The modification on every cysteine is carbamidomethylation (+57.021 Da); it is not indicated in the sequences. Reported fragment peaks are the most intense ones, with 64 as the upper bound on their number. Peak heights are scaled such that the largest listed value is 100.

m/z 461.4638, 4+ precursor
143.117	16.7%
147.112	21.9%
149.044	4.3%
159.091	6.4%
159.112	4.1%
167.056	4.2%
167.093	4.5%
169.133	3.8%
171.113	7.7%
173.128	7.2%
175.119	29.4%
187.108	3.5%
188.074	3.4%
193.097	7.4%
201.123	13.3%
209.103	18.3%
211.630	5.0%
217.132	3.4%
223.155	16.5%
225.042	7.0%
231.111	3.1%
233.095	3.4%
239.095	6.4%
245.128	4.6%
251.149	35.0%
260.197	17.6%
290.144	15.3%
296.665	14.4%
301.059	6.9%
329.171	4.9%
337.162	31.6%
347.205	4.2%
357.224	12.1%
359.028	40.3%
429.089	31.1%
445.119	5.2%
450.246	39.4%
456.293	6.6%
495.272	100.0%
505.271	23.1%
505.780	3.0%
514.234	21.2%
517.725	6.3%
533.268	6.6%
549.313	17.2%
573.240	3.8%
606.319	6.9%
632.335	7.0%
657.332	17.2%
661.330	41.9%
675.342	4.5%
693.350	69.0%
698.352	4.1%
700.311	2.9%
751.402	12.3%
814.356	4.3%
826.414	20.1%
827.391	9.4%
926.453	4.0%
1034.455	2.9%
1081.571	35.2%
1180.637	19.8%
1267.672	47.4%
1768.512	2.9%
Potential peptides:
* AHQLVMEGYNWSHDR - 99%
Elemental formula: C80H115N25O24S; Share of listed intensity explained: 21%; Cleavages seen: 10 of 14; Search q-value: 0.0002; Protein: Serine/threonine-protein phosphatase 2A catalytic subunit (let-92, G5EGK8); Location: 249-263; Species: Caenorhabditis elegans; Measured neutral mass: 1841.826 Da; Order taken from the database: A1-H2, M6-E7, G8-Y9, S12-H13
Assigned peaks: imm. W = 159.091; y1 = 175.119; b2 = 209.103; y2 = 290.144; b3 = 337.162; b4 = 450.246; y4 = 514.234; y8(2+) = 517.725; b5 = 549.313; y9-H2O(2+) = 573.240; y5 = 700.311; y6 = 814.356; y8 = 1034.455

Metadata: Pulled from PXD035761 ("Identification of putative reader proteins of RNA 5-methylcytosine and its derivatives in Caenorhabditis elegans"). The biological source of the sample is Caenorhabditis elegans. The sample: material: whole worm lysate, RNA bait pulldown; time: gravid adult; medium: NGM plates with E. coli HB101. Digestion enzyme: trypsin. The mass spectrometer was Q Exactive. Note that fragments of known charge are reported as if singly charged.